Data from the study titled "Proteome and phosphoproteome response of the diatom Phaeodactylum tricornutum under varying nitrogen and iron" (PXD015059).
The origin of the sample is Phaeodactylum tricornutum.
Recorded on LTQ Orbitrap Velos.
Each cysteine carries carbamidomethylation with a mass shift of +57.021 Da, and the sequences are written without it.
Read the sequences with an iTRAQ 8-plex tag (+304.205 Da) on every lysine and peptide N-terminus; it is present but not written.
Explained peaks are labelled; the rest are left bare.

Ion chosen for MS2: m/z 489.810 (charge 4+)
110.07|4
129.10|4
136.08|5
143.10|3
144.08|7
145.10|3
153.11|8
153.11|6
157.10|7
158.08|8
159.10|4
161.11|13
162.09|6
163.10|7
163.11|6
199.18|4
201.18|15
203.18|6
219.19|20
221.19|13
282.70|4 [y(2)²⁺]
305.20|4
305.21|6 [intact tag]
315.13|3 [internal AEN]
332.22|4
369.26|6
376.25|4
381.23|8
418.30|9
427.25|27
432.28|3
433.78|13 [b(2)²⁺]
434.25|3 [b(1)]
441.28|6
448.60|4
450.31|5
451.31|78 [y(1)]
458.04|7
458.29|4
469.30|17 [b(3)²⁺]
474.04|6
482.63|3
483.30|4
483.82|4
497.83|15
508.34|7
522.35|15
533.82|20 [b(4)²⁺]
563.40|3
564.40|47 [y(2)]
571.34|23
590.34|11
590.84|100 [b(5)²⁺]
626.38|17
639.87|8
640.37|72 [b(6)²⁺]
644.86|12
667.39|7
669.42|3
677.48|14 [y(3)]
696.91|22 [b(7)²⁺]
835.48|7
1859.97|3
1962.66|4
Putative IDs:
1. EKAENVLIK [99%]
Chemical formula: C67[13C]21H154N21[15N]3O24
Intensity explained: 51%
Bond coverage: 8 of 8